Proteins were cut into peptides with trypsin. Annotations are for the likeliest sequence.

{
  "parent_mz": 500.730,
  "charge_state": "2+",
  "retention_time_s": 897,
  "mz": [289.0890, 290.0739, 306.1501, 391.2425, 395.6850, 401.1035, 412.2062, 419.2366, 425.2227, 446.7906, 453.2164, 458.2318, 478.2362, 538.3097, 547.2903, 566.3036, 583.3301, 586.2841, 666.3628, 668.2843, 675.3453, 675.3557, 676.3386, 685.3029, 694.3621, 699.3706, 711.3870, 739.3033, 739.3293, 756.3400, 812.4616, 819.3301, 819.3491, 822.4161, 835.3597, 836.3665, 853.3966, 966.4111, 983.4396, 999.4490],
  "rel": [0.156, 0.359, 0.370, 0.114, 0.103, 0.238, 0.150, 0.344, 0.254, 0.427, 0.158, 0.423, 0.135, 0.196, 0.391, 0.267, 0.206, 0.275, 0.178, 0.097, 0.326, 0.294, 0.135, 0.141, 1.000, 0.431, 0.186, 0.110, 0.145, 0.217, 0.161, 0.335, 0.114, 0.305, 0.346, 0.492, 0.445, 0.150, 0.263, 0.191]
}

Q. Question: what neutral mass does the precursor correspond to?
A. With 1.00728 as the proton mass, (m/z − 1.00728) × 2 = 999.445 Da.

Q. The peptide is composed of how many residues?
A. 8 residues.

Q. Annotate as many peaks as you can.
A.
685.30 y5
756.34 y6 +A
853.40 y7 +P
453.22 b4
566.30 b5 +L
694.36 b6 +Q
822.42 b7 +Q
836.37 y7-NH3
425.22 a4
538.31 a5
666.36 a6
419.24 internal-PAHL
547.29 internal-PAHLQ
675.36 internal-PAHLQQ

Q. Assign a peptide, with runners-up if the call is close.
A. FPAHLQQC(+57.02) (confidence 99%)

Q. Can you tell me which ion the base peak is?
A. Peak m/z 694.3621 -> b6: the first 6 residues (FPAHLQ), charge 1+.